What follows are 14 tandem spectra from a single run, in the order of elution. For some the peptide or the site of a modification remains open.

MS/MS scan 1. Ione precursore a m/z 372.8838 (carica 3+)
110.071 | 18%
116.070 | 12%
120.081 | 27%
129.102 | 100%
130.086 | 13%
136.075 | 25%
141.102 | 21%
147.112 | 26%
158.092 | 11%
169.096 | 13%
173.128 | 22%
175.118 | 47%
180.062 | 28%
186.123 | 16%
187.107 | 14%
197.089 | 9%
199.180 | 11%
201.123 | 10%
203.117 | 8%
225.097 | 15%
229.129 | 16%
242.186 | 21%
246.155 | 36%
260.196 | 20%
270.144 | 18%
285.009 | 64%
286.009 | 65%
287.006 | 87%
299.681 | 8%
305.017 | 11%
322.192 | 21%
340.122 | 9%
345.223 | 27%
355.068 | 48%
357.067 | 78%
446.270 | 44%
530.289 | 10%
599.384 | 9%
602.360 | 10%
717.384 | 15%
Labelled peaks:
- 158.092: y1-NH3
- 175.118: y1
- 229.129: y2-NH3
- 246.155: y2
- 345.223: y3
- 446.270: y4
- 602.360: y6
- 717.384: y7
Candidate peptides:
#1 ITK(+57.02)DGVTVAR (70%)
#2 none of these (30%)
Neutral mass: 1115.630 Da

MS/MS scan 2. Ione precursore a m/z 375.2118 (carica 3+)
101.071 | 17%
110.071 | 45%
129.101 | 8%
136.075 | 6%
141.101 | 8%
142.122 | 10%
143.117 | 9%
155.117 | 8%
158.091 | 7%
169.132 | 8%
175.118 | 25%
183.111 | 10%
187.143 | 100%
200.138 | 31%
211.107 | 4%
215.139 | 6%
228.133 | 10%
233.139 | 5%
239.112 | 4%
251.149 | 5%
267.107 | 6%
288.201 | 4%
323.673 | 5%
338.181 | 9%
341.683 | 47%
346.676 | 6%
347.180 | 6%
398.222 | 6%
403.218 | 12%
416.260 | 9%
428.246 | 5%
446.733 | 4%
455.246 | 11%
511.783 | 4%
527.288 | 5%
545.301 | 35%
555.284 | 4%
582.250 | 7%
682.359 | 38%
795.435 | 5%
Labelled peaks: none made
Candidate peptides: not identified
Neutral mass: 1122.614 Da

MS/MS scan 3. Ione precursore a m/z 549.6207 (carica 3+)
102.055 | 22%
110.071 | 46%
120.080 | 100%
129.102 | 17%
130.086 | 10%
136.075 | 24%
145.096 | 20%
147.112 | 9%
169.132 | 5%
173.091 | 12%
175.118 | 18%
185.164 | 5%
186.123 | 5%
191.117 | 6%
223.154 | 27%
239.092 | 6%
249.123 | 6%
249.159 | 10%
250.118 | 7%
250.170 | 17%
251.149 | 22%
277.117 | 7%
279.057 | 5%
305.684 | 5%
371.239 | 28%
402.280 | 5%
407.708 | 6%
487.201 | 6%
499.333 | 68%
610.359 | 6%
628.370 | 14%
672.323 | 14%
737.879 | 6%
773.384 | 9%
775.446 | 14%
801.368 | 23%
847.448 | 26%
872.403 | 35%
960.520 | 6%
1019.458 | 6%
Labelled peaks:
- 102.055: imm. E
- 120.080: imm. F
- 129.102: y1-H2O
- 130.086: y1-NH3
- 145.096: a2
- 147.112: y1
- 173.091: b2
- 249.123: internal FE-CO
- 250.170: y4 2+
- 277.117: internal FE
- 305.684: y5-H2O 2+
- 402.280: y3
- 499.333: y4
- 610.359: y5-H2O
- 628.370: y5
- 672.323: b6
- 737.879: y12 2+
- 773.384: y13 2+
- 775.446: y6
- 801.368: b7
- 872.403: b8
- 1019.458: b9
Candidate peptides:
#1 TAE(+57.02)VVDEAFEPVRK (30%)
#2 TAEVVD(+57.02)EAFEPVRK (25%)
#3 TAEVVDE(+57.02)AFEPVRK (20%)
#4 none of these (25%)
Localization is not certain.
Neutral mass: 1645.840 Da

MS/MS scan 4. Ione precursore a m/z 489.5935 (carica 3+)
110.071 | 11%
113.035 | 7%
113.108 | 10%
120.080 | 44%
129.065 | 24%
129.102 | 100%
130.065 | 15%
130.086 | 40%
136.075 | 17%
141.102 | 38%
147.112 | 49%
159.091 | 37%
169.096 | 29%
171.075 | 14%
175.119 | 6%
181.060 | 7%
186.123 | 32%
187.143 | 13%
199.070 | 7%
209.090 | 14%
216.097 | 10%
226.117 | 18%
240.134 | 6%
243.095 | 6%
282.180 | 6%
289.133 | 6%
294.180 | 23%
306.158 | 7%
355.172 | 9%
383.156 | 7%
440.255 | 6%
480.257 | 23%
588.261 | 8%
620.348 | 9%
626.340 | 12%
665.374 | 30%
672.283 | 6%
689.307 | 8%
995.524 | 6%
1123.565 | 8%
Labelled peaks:
- 120.080: imm. F
- 129.102: y1-H2O
- 130.086: y1-NH3
- 147.112: y1
- 159.091: imm. W
- 199.070: b2-NH3
- 216.097: b2
- 294.180: y2
- 440.255: y6 2+
- 480.257: y3
- 588.261: b5
- 626.340: y9 2+
- 665.374: y4
- 672.283: b6-NH3
- 689.307: b6
- 1123.565: y8
Candidate peptides:
#1 TNKEDTIK(+57.02)WFK (90%)
Modified residues: carbamidomethylation on K8
Monoisotopic mass: 1465.7565 Da
Mass error: +1.5 ppm
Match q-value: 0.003
Neutral mass: 1465.759 Da

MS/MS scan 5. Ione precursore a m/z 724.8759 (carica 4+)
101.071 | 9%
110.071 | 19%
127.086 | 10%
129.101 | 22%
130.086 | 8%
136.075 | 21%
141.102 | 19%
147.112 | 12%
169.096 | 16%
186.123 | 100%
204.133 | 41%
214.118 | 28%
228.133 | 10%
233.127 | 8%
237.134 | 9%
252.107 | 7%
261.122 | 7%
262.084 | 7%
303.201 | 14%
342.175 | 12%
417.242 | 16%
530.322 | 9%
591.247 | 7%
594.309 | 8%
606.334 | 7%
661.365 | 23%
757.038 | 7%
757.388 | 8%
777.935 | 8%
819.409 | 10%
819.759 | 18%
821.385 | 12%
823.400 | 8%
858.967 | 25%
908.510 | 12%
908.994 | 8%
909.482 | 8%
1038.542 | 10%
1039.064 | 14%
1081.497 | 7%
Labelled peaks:
- 101.071: imm. Q
- 129.101: y1-H2O
- 130.086: y1-NH3
- 136.075: imm. Y
- 147.112: y1
- 186.123: a2
- 204.133: y2
- 214.118: b2
- 228.133: internal VQ
- 233.127: internal PY-CO
- 261.122: internal PY
- 303.201: y3
- 342.175: b3
- 417.242: y4
- 530.322: y5
- 819.409: y21 3+
Candidate peptides:
#1 NVQVRNEPYVYKTRPDGVNVINVGK with a potassium ion in place of a proton (+37.956 Da) (unlocalised) (40%)
#2 none of these (60%)
Neutral mass: 2895.474 Da

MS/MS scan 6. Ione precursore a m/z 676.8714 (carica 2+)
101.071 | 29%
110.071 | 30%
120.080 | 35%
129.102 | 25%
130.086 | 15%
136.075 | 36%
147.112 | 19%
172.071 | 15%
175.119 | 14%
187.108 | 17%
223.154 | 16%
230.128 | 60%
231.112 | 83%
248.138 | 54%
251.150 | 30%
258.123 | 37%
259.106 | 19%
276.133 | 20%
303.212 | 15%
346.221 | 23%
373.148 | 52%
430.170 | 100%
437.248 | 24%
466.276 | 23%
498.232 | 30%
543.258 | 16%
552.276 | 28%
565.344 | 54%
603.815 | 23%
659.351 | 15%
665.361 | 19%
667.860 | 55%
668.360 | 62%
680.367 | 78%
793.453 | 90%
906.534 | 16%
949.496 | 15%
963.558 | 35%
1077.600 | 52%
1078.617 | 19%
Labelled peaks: none made
Candidate peptides: no peptide assigned
Neutral mass: 1351.728 Da

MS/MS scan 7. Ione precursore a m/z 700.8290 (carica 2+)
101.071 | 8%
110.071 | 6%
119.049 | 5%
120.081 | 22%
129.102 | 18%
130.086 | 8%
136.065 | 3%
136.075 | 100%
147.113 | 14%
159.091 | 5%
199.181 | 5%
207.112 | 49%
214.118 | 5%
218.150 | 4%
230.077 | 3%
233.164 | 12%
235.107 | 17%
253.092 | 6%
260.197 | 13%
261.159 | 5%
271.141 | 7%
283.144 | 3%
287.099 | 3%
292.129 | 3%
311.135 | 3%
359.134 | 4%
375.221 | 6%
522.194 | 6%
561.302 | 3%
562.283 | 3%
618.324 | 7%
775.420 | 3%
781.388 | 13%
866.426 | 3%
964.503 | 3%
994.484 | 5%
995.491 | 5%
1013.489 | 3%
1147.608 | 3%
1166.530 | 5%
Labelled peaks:
- 129.102: y1-H2O
- 130.086: y1-NH3
- 136.075: imm. Y
- 147.113: y1
- 159.091: imm. W
- 207.112: a2
- 214.118: internal GGV
- 230.077: internal GN(+0.98)G
- 235.107: b2
- 260.197: y2
- 287.099: internal GN(+0.98)GG
- 292.129: b3
- 359.134: internal GWD
- 375.221: y3
- 522.194: internal YGWD
- 561.302: y4
- 618.324: y5
- 781.388: y6
Candidate peptides:
#1 YAGN(+0.98)GGVYGWDLK (90%)
Modified residues: deamidation on N4
Monoisotopic mass: 1399.6408 Da
Mass error: +1.9 ppm
Neutral mass: 1399.643 Da

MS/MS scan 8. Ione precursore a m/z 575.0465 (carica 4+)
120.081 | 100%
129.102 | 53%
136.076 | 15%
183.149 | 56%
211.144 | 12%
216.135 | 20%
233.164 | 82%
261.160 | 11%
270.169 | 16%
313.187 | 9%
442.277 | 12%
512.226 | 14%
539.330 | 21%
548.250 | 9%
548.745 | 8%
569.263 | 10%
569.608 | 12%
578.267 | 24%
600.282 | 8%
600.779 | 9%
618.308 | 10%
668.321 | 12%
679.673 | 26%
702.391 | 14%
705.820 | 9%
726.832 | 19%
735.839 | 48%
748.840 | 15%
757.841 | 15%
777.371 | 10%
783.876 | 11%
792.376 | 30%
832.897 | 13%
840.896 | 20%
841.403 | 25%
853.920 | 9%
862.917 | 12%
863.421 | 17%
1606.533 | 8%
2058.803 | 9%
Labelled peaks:
- 120.081: imm. F
- 136.076: imm. Y
- 183.149: internal IP-CO
- 211.144: internal IP
- 216.135: internal SK
- 233.164: a2
- 261.160: b2
- 270.169: y5 2+
- 313.187: internal PSK
- 442.277: y4
- 539.330: y5
- 618.308: y16 3+
- 679.673: y18 3+
- 702.391: y6
- 705.820: y12-NH3 2+
- 748.840: y13-H2O 2+
- 757.841: y13 2+
- 853.920: y15-H2O 2+
- 862.917: y15 2+
- 863.421: y15 2+ isotope
Candidate peptides:
#1 FIPSKPLSVEPFTNYPPLGR plus a calcium ion in place of two protons (+37.947 Da), site not determined (40%)
#2 none of these (60%)
Neutral mass: 2296.157 Da

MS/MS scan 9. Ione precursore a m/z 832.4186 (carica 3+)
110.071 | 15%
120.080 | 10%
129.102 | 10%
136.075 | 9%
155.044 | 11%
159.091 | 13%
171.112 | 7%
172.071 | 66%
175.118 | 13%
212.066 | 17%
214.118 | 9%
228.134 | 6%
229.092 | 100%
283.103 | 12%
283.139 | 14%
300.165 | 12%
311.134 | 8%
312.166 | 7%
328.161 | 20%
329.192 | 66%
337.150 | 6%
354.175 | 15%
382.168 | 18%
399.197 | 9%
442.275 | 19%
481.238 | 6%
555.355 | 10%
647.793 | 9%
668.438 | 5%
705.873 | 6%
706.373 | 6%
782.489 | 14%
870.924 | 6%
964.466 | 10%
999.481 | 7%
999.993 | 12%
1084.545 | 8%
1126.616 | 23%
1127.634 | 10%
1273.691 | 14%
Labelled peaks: none made
Candidate peptides: unassigned
Neutral mass: 2494.234 Da

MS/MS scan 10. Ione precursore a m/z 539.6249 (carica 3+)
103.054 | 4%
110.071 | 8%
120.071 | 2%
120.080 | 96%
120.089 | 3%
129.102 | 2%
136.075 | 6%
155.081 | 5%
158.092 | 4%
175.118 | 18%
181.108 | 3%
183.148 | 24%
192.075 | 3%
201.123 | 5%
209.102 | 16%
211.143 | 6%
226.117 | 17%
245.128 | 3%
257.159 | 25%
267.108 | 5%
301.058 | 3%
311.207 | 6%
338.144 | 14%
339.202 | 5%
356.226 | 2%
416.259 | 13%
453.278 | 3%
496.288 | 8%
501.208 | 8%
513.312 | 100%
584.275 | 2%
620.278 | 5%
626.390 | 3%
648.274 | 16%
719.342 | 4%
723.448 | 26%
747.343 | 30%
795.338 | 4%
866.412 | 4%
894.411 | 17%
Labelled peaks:
- 158.092: y1-NH3
- 175.118: y1
- 226.117: internal PAG
- 257.159: y5 2+
- 339.202: internal LPAG
- 416.259: y4
- 496.288: y5-NH3
- 513.312: y5
- 626.390: y6
Candidate peptides:
#1 MMVDEQKKLPAGLR picked at isotope +1 (75%)
#2 none of these (25%)
Neutral mass: 1615.853 Da (M+1 peak)

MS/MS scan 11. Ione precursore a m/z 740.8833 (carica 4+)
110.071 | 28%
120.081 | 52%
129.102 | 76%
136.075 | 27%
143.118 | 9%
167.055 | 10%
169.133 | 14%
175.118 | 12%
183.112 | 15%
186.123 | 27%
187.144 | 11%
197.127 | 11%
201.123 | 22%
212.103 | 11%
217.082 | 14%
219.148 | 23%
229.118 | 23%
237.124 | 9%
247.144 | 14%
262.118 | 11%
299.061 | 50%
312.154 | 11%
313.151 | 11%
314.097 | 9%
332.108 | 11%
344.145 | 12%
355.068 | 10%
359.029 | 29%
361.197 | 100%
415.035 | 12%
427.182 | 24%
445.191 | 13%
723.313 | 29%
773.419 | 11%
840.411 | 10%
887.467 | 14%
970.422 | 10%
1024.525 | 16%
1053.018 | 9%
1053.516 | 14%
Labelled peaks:
- 110.071: imm. H
- 136.075: imm. Y
- 175.118: y1
- 312.154: internal PN(+0.98)V
- 361.197: y2
- 773.419: y6
- 887.467: y7
- 1024.525: y8
Candidate peptides:
#1 LEDTIIGKPN(+0.98)VLTYDYVHNALIDWR picked at isotope +1 (50%)
#2 LEDTIIGKPNVLTYDYVHNALIDWR picked at isotope +2 (10%)
#3 none of these (40%)
Either deamidation, or the instrument picked a heavier isotope.
Neutral mass: 2959.504 Da (M+1 peak)

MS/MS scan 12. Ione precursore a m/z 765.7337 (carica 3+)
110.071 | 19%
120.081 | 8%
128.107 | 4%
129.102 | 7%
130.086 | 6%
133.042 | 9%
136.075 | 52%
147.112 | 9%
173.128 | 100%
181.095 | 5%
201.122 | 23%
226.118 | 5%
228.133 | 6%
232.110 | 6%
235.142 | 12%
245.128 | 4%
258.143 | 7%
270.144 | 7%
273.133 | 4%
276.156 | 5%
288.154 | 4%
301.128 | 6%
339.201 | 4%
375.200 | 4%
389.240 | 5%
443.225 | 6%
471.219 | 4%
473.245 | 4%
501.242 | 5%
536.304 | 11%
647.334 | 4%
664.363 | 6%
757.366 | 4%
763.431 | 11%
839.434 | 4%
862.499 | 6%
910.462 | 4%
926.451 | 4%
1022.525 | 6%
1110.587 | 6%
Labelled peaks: none made
Candidate peptides: unknown
Neutral mass: 2294.179 Da

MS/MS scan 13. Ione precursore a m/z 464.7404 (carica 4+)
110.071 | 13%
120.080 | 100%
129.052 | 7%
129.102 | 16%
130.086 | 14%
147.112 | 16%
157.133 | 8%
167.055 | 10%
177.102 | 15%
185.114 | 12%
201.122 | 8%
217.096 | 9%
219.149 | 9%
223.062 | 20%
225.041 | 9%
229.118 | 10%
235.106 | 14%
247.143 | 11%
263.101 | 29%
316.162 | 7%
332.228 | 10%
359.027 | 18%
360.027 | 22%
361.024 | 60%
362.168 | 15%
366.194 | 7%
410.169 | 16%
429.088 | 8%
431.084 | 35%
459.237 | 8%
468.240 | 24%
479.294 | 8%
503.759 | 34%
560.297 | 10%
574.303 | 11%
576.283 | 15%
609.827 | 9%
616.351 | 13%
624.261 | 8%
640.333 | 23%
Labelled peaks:
- 110.071: imm. H
- 120.080: imm. F
- 129.102: y1-H2O
- 130.086: y1-NH3
- 147.112: y1
- 201.122: internal DL-CO
- 219.149: internal FV-CO
- 229.118: internal DL
- 235.106: a2
- 247.143: internal FV
- 263.101: b2
- 332.228: y2
- 362.168: internal DFV
- 366.194: y5 2+
- 410.169: b3
- 459.237: y7-H2O 2+
- 468.240: y7 2+
- 479.294: y3
- 503.759: y8 2+
- 560.297: y9 2+
- 616.351: y4
- 624.261: b5
Candidate peptides:
#1 FDFVDLLAGFDHFK(+57.02)K (90%)
Modified residues: carbamidomethylation on K14
Monoisotopic mass: 1854.9305 Da
Mass error: +1.1 ppm
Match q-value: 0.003
Neutral mass: 1854.932 Da

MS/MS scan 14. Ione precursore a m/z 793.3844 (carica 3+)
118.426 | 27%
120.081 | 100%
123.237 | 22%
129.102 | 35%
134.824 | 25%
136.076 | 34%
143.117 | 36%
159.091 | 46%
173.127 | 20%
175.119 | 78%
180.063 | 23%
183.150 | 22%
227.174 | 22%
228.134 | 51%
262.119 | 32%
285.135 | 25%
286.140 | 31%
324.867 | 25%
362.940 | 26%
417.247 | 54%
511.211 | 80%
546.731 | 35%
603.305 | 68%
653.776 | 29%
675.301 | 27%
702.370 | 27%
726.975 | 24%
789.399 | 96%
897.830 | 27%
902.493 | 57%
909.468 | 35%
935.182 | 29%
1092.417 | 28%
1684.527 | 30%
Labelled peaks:
- 120.081: imm. F
- 175.119: y1
- 285.135: b2
- 286.140: internal AVD
- 417.247: y3
- 511.211: b8 2+
- 546.731: b9 2+
- 603.305: y5
- 653.776: b11 2+
- 675.301: b5
- 702.370: y6
- 789.399: y7
- 902.493: y8
Candidate peptides:
#1 FHN(+0.98)QFAQM(+15.99)AVDAVLSVADLER (45%)
#2 FHNQ(+0.98)FAQM(+15.99)AVDAVLSVADLER (25%)
#3 FHNQFAQ(+0.98)M(+15.99)AVDAVLSVADLER (25%)
Localization is not certain.
Neutral mass: 2377.131 Da

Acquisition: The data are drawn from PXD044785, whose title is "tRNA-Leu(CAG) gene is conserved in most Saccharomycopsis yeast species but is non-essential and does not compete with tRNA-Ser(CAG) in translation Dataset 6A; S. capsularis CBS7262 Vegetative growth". The sample was obtained from Saccharomycopsis capsularis. Sample conditions: strain: CBS7262; material: cells; time: vegetative growth, 3 days; medium: YPD agar. Digested with trypsin. Recorded with HCD fragmentation (instrument: Q Exactive).